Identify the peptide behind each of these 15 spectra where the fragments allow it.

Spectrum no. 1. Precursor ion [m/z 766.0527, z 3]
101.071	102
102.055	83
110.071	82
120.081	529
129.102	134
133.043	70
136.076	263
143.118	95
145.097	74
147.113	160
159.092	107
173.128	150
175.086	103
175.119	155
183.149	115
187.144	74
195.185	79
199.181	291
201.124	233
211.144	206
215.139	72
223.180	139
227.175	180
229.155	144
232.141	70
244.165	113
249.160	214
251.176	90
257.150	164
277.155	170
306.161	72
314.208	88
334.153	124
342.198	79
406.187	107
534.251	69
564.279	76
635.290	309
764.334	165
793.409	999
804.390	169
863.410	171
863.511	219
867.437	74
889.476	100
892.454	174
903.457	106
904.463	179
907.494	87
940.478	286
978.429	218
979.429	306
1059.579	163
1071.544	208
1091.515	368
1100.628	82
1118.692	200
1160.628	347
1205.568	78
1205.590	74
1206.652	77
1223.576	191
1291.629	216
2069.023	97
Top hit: YLAAAAENVVSILDVETQAC(+57.02)R isolated at M+3
How sure: 90%
Calculated monoisotopic mass: 2292.1420 Da
Assigned peaks: [(175.119, "y1 +R"), (406.187, "y3 +AC(+57.02)"), (534.251, "y4 +Q"), (635.290, "y5 +T"), (764.334, "y6 +E"), (863.410, "y7 +V"), (978.429, "y8 +D"), (1091.515, "y9 +L"), (1291.629, "y11 +SI"), (277.155, "b2 +YL"), (804.390, "b8"), (903.457, "b9 +V"), (793.409, "y14-H2O^2"), (1071.544, "b11-H2O"), (249.160, "a2"), (314.208, "internal-SIL"), (101.071, "imm(Q)"), (102.055, "imm(E)"), (133.043, "imm(C(cam))"), (136.076, "imm(Y)"), (904.463, "b9 M+1"), (979.429, "y8 M+1")]

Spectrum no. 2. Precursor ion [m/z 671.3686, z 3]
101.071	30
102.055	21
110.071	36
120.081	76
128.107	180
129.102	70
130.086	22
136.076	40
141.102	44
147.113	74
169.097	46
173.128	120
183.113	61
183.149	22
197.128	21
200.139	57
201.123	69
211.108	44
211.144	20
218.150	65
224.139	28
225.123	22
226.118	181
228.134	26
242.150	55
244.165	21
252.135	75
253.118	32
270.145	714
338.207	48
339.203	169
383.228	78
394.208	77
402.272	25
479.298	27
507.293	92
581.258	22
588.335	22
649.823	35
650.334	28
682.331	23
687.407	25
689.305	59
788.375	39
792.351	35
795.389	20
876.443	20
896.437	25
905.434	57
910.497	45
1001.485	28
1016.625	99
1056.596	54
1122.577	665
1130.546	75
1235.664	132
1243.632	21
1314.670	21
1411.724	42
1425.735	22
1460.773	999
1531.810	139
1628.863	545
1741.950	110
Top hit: VSLDQ(+0.98)LPRDASDILDILK
How sure: 35%
Other candidates: something unlisted 65%
Assigned peaks: [(147.113, "y1 +K"), (910.497, "b8"), (649.823, "b12^2"), (1411.724, "b13 +I"), (129.102, "y1-H2O"), (130.086, "y1-NH3"), (169.097, "b2-H2O")]

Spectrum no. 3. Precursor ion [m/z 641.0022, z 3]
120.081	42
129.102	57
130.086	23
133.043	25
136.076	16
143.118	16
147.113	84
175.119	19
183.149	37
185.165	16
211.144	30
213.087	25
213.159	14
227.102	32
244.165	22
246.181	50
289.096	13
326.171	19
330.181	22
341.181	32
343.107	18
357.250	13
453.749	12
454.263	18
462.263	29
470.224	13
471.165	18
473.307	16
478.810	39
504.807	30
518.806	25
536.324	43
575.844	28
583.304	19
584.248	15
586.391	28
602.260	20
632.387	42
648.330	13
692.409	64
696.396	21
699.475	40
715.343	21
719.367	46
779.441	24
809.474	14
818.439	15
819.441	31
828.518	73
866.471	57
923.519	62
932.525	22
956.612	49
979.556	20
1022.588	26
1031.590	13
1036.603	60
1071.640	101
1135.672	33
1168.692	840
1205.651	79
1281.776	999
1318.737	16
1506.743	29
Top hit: EAC(+57.02)QLLPEISSPTIHPK isolated at M+1
How sure: 90%
Calculated monoisotopic mass: 1918.9822 Da
Assigned peaks: [(147.113, "y1 +K"), (244.165, "y2 +P"), (692.409, "y6"), (779.441, "y7 +S"), (866.471, "y8 +S"), (979.556, "y9 +I"), (1205.651, "y11 +PE"), (1318.737, "y12 +L"), (602.260, "b5"), (715.343, "b6 +L"), (129.102, "y1-H2O"), (130.086, "y1-NH3"), (343.107, "b3-H2O"), (471.165, "b4-H2O"), (584.248, "b5-H2O"), (133.043, "imm(C(cam))")]

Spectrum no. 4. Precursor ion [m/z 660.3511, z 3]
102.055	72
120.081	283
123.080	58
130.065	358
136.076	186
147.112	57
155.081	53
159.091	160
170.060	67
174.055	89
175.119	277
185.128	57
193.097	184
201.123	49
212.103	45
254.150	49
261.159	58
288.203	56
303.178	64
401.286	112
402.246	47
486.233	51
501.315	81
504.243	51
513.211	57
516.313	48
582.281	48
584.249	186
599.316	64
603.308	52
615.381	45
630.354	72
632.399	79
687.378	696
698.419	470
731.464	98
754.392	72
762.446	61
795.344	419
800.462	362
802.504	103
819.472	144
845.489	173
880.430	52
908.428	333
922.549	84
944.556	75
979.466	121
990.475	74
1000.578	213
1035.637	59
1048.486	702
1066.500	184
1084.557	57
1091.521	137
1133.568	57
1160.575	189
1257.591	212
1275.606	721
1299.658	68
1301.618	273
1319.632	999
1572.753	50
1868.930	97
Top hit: none found

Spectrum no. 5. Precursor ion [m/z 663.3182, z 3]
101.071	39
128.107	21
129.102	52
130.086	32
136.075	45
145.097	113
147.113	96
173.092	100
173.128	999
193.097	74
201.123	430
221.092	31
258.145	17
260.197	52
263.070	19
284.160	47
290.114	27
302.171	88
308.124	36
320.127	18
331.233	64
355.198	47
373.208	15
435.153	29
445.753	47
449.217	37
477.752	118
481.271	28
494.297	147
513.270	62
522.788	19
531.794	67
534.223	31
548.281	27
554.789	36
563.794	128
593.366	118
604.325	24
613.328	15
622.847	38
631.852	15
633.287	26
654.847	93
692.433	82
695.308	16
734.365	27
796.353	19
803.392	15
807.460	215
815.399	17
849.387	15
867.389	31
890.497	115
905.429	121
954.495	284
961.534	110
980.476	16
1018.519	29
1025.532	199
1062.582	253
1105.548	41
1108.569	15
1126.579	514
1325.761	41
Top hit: none found

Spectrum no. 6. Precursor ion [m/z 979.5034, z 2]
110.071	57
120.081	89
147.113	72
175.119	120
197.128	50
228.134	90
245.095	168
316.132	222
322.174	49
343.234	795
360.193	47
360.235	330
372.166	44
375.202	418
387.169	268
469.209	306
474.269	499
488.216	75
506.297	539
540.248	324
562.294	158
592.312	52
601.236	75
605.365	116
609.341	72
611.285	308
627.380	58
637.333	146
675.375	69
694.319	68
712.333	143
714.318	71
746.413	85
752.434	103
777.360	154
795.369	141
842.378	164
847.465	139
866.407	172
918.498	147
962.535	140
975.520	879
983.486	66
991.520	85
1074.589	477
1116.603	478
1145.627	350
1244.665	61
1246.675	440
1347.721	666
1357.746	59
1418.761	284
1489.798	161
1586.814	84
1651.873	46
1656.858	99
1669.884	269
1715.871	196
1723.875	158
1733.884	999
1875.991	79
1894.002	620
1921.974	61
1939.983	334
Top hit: SFHNDLQPQTYPEILR
How sure: 75%
Other candidates: something unlisted 25%
Assigned peaks: [(175.119, "y1 +R"), (627.380, "y5"), (1116.603, "y9"), (1244.665, "y10 +Q"), (1357.746, "y11 +L"), (1586.814, "y13 +ND"), (1723.875, "y14 +H"), (372.166, "b3 +SFH"), (601.236, "b5 +ND"), (714.318, "b6 +L"), (842.378, "b7 +Q"), (110.071, "imm(H)"), (120.081, "imm(F)")]

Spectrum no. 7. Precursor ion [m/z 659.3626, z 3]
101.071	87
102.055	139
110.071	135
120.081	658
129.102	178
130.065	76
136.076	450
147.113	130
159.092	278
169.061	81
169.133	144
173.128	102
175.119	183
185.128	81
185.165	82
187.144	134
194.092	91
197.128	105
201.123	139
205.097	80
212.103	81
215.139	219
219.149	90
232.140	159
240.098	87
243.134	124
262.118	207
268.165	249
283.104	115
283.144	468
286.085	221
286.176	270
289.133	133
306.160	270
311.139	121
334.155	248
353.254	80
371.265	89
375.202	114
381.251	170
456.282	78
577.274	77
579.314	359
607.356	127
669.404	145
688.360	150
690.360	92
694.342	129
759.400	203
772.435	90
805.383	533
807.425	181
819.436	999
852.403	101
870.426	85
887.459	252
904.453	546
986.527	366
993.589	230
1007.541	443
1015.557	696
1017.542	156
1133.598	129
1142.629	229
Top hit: unassigned

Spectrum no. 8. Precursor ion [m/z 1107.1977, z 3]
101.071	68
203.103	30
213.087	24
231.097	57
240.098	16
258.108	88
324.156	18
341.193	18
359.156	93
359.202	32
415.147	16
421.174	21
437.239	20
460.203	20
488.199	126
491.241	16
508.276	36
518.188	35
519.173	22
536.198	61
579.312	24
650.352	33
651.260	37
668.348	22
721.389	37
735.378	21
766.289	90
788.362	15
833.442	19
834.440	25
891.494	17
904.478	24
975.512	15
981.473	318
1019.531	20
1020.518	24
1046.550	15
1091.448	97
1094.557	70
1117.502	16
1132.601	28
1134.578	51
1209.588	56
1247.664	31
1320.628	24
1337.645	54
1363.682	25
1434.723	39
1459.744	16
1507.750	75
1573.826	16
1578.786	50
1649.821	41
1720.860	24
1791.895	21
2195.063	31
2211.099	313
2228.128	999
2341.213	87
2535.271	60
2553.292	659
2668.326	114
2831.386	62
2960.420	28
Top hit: TEQEYDPDLPPELAAAAGIQDIPSENVNHGK isolated at M+1
How sure: 99%
Calculated monoisotopic mass: 3317.5688 Da
Assigned peaks: [(341.193, "y3 +HGK"), (668.348, "y6 +NVN"), (981.473, "y9 +PSE"), (491.241, "y9^2"), (1094.557, "y10 +I"), (1209.588, "y11 +D"), (1337.645, "y12 +Q"), (1507.750, "y14 +GI"), (1578.786, "y15 +A"), (1649.821, "y16 +A"), (1720.860, "y17 +A"), (1791.895, "y18 +A"), (2228.128, "y22"), (2341.213, "y23 +L"), (2553.292, "y25 +PD"), (2668.326, "y26 +D"), (2831.386, "y27 +Y"), (2960.420, "y28 +E"), (231.097, "b2 +TE"), (359.156, "b3 +Q"), (488.199, "b4 +E"), (651.260, "b5 +Y"), (766.289, "b6 +D"), (1091.448, "b9 +PDL"), (1320.628, "y12-NH3"), (2211.099, "y22-NH3"), (2535.271, "y25-H2O"), (213.087, "b2-H2O"), (203.103, "a2"), (460.203, "a4"), (240.098, "internal-EQ-H2O"), (258.108, "internal-EQ"), (324.156, "internal-PPE"), (421.174, "internal-QEY"), (437.239, "internal-LPPE"), (508.276, "internal-PPELA"), (536.198, "internal-QEYD"), (579.312, "internal-PPELAA"), (101.071, "imm(Q)")]

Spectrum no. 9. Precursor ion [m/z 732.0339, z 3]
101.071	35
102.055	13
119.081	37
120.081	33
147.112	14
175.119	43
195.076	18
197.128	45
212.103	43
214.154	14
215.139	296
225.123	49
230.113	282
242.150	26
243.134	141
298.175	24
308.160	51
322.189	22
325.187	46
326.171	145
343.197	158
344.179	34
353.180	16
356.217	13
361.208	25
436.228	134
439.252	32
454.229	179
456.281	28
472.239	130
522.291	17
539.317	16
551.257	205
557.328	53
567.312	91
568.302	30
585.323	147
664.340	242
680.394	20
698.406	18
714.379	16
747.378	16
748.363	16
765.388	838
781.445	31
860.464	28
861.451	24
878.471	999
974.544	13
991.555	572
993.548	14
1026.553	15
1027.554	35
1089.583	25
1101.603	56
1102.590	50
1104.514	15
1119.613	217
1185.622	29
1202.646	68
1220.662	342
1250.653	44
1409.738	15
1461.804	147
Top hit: no peptide assigned

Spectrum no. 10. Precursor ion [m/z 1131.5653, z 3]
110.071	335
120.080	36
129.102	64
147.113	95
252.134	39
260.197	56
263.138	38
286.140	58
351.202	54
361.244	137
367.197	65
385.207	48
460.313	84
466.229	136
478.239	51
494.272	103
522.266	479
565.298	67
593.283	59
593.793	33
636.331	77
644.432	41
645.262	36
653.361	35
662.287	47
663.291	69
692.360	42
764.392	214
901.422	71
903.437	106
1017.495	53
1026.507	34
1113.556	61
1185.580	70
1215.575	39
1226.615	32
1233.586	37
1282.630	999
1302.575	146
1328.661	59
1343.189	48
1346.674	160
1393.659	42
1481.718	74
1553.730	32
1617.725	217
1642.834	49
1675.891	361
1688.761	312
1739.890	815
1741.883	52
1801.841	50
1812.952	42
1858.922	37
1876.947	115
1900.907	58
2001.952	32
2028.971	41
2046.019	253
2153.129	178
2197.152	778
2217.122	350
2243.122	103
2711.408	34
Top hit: IPGLAAYQSSWTAPPGVDVAQPPAADSYFSSLK isolated at M+1
How sure: 60%
Other candidates: something unlisted 40%
Assigned peaks: [(147.113, "y1 +K"), (260.197, "y2 +L"), (1017.495, "y9"), (1185.580, "y11 +PA"), (1282.630, "y12 +P"), (1481.718, "y14 +AQ"), (2046.019, "y20"), (1346.674, "b13"), (129.102, "y1-H2O"), (1393.659, "y13-NH3"), (2028.971, "y20-NH3"), (1328.661, "b13-H2O"), (252.134, "internal-PPG"), (286.140, "internal-DVA"), (351.202, "internal-PPGV"), (367.197, "internal-TAPP"), (385.207, "internal-VDVA"), (466.229, "internal-PPGVD"), (565.298, "internal-PPGVDV"), (120.080, "imm(F)")]

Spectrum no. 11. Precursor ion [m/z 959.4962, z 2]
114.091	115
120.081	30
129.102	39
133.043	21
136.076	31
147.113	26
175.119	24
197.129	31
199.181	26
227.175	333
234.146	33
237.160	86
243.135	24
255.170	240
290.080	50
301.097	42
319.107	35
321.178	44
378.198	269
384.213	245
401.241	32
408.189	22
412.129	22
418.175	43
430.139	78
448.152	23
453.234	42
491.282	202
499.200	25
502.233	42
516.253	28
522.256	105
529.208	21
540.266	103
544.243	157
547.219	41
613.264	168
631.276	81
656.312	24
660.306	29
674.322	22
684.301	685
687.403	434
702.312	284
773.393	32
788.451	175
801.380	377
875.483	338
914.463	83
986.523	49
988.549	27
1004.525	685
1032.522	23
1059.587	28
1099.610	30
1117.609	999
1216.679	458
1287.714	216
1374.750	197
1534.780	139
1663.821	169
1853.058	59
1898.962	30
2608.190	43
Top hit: (+42.01)-VIEC(+57.02)SAVIESTPVIGSSK
How sure: 90%
Calculated monoisotopic mass: 1916.9765 Da
Precursor mass error: +0.7 ppm
From protein: Coilin-like protein (U6BQ51)
Protein positions: 191-208
Assigned peaks: [(147.113, "y1 +K"), (234.146, "y2 +S"), (321.178, "y3 +S"), (378.198, "y4 +G"), (491.282, "y5 +I"), (687.403, "y7 +PV"), (788.451, "y8 +T"), (875.483, "y9 +S"), (1004.525, "y10 +E"), (1117.609, "y11 +I"), (1216.679, "y12 +V"), (1287.714, "y13 +A"), (1374.750, "y14 +S"), (1534.780, "y15 +C(+57.02)"), (1663.821, "y16 +E"), (255.170, "b2 +(+42.01)-VI"), (384.213, "b3 +E"), (544.243, "b4 +C(+57.02)"), (631.276, "b5 +S"), (702.312, "b6 +A"), (801.380, "b7 +V"), (914.463, "b8 +I"), (129.102, "y1-H2O"), (986.523, "y10-H2O"), (237.160, "b2-H2O"), (613.264, "b5-H2O"), (684.301, "b6-H2O"), (114.091, "a1"), (227.175, "a2"), (674.322, "a6"), (197.129, "internal-PV"), (243.135, "internal-IE"), (290.080, "internal-EC(+57.02)"), (301.097, "internal-C(+57.02)SA-H2O"), (319.107, "internal-C(+57.02)SA"), (418.175, "internal-C(+57.02)SAV"), (448.152, "internal-EC(+57.02)SA"), (133.043, "imm(C(cam))")]

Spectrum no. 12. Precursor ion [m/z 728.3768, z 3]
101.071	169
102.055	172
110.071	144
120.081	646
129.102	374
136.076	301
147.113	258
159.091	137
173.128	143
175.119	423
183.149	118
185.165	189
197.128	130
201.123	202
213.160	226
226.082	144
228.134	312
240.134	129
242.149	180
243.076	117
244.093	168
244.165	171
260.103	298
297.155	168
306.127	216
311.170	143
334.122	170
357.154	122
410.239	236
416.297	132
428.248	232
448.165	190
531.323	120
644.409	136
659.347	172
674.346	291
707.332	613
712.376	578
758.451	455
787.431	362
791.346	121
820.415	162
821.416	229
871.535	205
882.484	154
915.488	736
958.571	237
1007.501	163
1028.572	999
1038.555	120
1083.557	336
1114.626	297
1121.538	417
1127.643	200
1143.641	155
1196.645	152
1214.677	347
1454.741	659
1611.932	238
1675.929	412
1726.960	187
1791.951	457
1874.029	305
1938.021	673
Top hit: ENFDFRPGM(+15.99)ISINLDLKR isolated at M+2
How sure: 90%
Other candidates: ENFDFRP(+15.99)GMISINLDLKR isolated at M+2 10%
The peaks do not settle the modification site.
Calculated monoisotopic mass: 2180.1048 Da
From protein: S-adenosylmethionine synthase (LOC104217161, A0A1U7VGZ4)
Protein positions: 339-356
Assigned peaks (best match): [(175.119, "y1 +R"), (416.297, "y3 +LK"), (531.323, "y4 +D"), (644.409, "y5 +L"), (758.451, "y6 +N"), (871.535, "y7 +I"), (958.571, "y8 +S"), (1675.929, "y14"), (1938.021, "y16 +FD"), (244.093, "b2 +EN"), (1611.932, "y14-CH4SO"), (1726.960, "y15-CH4SO"), (1874.029, "y16-CH4SO"), (226.082, "b2-H2O"), (791.346, "b6-H2O"), (102.055, "a1"), (428.248, "internal-ISIN"), (120.081, "imm(F)")]

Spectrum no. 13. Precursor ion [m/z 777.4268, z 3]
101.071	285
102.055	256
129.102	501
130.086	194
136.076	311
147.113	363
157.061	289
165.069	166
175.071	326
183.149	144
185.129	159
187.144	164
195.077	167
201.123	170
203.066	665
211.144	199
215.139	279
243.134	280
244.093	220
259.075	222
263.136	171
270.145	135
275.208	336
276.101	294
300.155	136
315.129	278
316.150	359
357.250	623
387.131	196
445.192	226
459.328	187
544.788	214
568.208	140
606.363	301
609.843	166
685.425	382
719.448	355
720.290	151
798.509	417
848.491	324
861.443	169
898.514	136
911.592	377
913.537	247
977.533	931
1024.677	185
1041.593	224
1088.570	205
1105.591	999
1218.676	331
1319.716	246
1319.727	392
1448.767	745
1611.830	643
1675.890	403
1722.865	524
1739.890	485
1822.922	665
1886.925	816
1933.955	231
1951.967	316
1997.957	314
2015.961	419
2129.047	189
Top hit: NEAILLPIYGTM(+15.99)VPFHVATVK isolated at M+1
How sure: 75%
Other candidates: something unlisted 25%
Assigned peaks: [(147.113, "y1 +K"), (898.514, "y8"), (244.093, "b2 +NE"), (315.129, "b3 +A"), (129.102, "y1-H2O"), (130.086, "y1-NH3"), (201.123, "y4-NH3^2"), (102.055, "imm(E)"), (136.076, "imm(Y)")]

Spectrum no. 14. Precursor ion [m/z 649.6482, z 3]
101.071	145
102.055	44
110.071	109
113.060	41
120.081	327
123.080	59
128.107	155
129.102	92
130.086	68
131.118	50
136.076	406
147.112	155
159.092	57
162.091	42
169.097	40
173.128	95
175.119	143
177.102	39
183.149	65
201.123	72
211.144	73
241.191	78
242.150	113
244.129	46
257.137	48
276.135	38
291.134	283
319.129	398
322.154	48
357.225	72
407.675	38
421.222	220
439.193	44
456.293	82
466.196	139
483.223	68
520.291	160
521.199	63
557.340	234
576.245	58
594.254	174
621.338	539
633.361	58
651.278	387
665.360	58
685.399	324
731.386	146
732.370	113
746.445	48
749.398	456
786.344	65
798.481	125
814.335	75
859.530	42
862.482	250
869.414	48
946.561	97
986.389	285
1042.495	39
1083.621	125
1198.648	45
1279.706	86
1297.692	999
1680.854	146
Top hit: (+26.02)-EYFQGYGDVLQTVVM(+15.99)R
How sure: 90%
Calculated monoisotopic mass: 1945.9244 Da
Precursor mass error: -0.8 ppm
From protein: Heterogeneous nuclear ribonucleoprotein 1-like (LOC104215605, A0A1U7VBL5)
Protein positions: 24-39
Assigned peaks: [(175.119, "y1 +R"), (322.154, "y2 +M(+15.99)"), (421.222, "y3 +V"), (520.291, "y4 +V"), (621.338, "y5 +T"), (749.398, "y6 +Q"), (862.482, "y7 +L"), (319.129, "b2 +(+26.02)-EY"), (466.196, "b3 +F"), (594.254, "b4 +Q"), (651.278, "b5 +G"), (814.335, "b6 +Y"), (986.389, "b8 +GD"), (357.225, "y3-CH4SO"), (456.293, "y4-CH4SO"), (557.340, "y5-CH4SO"), (685.399, "y6-CH4SO"), (731.386, "y6-H2O"), (732.370, "y6-NH3"), (798.481, "y7-CH4SO"), (576.245, "b4-H2O"), (291.134, "a2"), (786.344, "a6"), (173.128, "internal-TV-CO"), (201.123, "internal-TV"), (242.150, "internal-LQ"), (276.135, "internal-FQ"), (101.071, "imm(Q)"), (102.055, "imm(E)"), (120.081, "imm(F)"), (136.076, "imm(Y)")]

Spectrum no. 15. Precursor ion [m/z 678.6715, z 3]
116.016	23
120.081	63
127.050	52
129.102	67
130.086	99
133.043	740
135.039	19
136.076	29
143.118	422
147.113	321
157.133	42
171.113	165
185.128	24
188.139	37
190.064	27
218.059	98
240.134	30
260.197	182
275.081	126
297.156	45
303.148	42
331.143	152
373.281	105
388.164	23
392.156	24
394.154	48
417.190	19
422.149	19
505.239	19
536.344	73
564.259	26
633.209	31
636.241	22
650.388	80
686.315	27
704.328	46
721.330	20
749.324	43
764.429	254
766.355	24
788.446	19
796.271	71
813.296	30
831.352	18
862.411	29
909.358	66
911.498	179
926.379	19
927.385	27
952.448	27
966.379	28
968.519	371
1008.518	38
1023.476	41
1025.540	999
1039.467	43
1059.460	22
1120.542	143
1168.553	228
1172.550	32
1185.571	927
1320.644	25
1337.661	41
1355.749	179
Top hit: EM(+15.99)LTNVPLPAN(+0.98)GYSFHVK
How sure: 50%
Other candidates: something unlisted 50%
Assigned peaks: [(147.113, "y1 +K"), (952.448, "y8"), (1120.542, "y10 +PA"), (704.328, "b6"), (129.102, "y1-H2O"), (130.086, "y1-NH3"), (686.315, "b6-H2O"), (120.081, "imm(F)"), (136.076, "imm(Y)")]

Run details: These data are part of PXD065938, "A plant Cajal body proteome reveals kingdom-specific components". Species of origin: Nicotiana benthamiana. Formaldehyde-fixed leaves; FANS then FAPS of CoilinA-GFP particles, ultracentrifugation; or TurboID biotin labelling with streptavidin enrichment. SDS-PAGE in-gel digestion, C18 StageTips; nanoLC-MS/MS on Exploris 480 (top20 HCD) or Q Exactive HF (top7). Enzymatic digestion was performed using trypsin. Fragment m/z values are singly charged equivalents where a charge could be assigned, and as recorded otherwise.